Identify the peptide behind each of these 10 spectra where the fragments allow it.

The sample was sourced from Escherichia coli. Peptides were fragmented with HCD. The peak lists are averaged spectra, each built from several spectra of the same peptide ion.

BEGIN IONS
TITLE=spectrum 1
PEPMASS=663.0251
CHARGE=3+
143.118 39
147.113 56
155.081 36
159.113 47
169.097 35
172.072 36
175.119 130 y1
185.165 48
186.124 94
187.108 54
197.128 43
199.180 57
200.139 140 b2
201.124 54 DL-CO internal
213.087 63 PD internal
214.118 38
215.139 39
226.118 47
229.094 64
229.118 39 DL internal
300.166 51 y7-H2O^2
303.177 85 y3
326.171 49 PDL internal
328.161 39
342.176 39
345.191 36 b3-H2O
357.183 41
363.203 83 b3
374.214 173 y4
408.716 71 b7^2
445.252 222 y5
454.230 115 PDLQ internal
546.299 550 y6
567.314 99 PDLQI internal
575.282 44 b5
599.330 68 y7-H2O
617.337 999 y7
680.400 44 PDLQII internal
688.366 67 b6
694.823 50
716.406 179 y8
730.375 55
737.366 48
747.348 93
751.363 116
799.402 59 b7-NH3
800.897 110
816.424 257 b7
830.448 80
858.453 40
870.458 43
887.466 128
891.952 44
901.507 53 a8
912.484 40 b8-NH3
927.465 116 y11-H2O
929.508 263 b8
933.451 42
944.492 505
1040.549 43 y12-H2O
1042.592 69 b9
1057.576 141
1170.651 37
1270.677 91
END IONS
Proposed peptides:
  AKYPDLQIIGGN(deam)VATAAGAR: 95%

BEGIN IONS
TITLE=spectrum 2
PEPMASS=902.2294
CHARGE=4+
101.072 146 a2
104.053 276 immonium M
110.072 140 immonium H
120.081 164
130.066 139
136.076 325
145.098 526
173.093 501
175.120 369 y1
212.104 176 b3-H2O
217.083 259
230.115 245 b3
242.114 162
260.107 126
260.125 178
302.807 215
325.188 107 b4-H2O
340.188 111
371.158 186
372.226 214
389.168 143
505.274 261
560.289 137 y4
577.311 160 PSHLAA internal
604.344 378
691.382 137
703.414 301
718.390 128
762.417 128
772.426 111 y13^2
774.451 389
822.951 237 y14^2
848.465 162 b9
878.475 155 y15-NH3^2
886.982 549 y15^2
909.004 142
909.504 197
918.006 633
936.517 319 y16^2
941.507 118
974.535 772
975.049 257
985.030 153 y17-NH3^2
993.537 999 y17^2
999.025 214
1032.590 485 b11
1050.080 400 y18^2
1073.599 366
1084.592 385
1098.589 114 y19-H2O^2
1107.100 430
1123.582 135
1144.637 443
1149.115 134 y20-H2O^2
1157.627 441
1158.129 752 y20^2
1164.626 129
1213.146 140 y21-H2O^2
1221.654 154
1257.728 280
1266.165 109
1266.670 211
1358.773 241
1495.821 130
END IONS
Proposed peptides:
  AGTLPSHLAALMQTN(deam)INVQTLLTEAILTENRDR: 85%
  another sequence or form: 15%

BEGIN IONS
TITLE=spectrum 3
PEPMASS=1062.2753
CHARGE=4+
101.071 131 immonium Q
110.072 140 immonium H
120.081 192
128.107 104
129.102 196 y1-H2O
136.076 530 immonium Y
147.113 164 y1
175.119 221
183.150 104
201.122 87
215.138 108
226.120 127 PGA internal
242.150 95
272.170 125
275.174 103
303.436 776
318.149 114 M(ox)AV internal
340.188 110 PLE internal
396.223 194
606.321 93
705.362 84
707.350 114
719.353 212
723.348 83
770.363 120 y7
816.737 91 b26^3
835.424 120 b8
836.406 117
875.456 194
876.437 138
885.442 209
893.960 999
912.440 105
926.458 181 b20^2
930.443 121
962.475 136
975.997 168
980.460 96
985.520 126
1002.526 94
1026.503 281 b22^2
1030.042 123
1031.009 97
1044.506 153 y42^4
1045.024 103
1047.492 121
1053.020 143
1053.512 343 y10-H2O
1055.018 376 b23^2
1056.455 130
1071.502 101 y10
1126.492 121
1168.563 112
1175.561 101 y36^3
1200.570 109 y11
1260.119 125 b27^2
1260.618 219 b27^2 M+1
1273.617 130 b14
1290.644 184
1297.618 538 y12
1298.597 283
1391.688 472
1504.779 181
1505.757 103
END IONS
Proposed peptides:
  AADHVIDIGPGAGVHGGEVVAEGPLEAIM(ox)AVPESLTGQYMSGK: 90%

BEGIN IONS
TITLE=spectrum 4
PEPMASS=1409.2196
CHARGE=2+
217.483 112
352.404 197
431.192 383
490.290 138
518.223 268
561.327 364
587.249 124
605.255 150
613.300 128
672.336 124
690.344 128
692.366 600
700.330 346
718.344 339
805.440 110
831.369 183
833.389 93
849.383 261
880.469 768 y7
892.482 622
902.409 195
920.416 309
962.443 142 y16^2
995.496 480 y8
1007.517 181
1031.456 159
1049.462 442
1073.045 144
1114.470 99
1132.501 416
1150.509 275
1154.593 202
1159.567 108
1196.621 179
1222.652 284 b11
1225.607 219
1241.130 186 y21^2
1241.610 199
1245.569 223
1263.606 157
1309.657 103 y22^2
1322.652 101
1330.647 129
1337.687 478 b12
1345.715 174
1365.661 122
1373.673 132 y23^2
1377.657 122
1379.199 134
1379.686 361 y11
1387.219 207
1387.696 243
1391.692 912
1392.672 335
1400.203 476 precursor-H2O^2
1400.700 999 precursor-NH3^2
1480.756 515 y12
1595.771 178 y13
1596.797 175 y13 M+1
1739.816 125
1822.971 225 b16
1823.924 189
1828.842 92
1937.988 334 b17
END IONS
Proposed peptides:
  AKHPLFVTNVDDTRLDDIAAWTYR: 90%

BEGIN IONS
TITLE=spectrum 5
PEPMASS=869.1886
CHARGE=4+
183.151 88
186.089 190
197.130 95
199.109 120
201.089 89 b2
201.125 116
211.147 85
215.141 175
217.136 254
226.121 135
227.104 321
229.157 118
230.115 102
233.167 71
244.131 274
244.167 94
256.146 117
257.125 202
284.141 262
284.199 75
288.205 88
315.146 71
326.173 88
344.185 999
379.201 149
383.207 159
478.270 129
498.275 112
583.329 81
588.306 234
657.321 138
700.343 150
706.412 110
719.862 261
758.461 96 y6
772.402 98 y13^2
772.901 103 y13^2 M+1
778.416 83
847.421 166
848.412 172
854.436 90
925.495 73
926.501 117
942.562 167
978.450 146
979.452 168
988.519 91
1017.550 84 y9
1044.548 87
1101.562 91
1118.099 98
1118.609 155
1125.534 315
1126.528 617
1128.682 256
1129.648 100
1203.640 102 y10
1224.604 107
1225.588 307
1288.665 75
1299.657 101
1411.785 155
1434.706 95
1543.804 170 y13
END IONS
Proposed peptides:
  AEVQNFLWADVVIWQMPGWWMGAPWTVKK: 60%
  another sequence or form: 40%

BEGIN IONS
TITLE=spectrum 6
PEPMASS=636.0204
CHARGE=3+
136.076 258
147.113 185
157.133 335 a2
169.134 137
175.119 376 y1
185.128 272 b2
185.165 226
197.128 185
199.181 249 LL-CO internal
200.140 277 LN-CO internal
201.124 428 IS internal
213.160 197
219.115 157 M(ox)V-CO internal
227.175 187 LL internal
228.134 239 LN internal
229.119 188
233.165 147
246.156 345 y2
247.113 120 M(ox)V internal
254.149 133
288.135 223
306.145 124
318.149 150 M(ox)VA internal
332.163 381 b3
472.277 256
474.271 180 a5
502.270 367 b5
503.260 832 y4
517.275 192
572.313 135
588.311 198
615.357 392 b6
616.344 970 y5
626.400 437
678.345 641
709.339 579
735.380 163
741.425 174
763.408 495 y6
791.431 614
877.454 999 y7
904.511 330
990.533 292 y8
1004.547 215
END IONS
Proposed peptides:
  ALM(ox)VAISTLLNFIQEAR: 99%

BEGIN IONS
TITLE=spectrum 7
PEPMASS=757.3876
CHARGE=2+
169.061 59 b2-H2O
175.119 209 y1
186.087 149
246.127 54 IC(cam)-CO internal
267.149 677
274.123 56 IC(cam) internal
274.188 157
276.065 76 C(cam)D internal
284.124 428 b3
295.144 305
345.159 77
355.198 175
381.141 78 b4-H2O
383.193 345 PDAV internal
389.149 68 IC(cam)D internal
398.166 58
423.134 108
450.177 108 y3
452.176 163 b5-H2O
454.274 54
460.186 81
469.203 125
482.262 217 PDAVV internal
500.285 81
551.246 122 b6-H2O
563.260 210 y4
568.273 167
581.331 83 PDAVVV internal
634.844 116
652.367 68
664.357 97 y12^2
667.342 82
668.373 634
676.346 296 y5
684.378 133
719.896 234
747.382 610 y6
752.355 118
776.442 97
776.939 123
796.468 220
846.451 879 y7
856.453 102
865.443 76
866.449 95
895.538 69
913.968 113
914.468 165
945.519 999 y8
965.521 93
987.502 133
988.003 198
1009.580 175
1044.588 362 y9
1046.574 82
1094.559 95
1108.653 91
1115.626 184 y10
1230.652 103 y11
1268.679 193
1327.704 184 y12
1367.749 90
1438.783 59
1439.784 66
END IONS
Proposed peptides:
  AN(deam)PDAVVVAIIC(cam)DR: 99%

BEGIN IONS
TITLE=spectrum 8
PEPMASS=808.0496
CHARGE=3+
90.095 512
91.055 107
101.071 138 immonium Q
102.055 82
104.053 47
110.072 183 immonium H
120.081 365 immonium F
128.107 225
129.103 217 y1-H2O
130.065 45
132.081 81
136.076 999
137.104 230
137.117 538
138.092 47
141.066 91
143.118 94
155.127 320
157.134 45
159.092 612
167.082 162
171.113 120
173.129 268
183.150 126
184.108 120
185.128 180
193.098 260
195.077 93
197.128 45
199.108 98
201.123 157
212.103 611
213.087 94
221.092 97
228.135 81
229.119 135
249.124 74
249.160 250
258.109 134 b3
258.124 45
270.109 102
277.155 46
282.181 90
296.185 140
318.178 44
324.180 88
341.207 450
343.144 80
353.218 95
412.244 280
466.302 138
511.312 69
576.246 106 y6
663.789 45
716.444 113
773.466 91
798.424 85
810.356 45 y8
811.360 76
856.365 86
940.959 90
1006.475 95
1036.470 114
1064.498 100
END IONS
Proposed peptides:
  ADAIN(deam)APLSAN(deam)SFLPQPHPGN(deam)CGK: 60%
  another sequence or form: 40%

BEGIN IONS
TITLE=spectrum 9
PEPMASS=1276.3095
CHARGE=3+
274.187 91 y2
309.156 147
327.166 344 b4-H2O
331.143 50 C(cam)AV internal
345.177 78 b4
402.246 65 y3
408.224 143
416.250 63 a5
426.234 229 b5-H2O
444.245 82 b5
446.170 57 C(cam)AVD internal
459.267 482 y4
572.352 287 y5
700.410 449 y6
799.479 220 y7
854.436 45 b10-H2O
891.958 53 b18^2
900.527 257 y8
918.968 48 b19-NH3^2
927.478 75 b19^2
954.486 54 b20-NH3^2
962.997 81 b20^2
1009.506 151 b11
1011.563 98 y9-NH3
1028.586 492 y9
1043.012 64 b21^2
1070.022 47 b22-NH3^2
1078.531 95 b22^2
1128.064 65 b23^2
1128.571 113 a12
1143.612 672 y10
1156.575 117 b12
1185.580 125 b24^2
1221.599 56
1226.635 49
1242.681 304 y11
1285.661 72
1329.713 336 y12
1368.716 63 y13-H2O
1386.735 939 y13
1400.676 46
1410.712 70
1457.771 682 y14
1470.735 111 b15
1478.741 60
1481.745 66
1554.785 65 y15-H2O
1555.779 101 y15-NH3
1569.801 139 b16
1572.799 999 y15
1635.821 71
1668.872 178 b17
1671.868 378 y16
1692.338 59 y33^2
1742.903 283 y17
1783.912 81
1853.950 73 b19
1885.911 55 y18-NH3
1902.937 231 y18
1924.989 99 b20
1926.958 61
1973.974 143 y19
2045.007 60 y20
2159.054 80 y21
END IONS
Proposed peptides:
  AATTVNGGTVHFKGEVVNAAC(cam)AVDAGSVDQTVQLGQVR: 99%

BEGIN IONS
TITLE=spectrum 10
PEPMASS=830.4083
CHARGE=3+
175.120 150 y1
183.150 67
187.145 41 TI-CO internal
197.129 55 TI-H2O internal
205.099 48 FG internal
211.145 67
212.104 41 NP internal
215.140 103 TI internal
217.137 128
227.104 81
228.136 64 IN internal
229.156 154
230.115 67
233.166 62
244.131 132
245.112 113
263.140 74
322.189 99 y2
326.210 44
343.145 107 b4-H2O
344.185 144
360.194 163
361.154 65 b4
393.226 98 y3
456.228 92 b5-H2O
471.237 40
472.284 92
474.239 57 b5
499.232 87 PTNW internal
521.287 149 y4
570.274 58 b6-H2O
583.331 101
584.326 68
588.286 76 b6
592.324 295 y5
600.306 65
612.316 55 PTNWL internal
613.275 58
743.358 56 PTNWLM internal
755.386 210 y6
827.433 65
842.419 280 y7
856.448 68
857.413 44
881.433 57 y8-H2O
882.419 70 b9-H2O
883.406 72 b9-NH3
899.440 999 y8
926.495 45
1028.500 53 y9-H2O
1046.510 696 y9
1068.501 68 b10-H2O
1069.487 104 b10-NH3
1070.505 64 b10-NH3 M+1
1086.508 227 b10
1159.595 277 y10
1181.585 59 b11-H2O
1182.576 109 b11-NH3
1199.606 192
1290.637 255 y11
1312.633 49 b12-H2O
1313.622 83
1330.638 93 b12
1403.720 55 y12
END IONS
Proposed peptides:
  AGMTINPTNWLMLFGSYAQAFR: 99%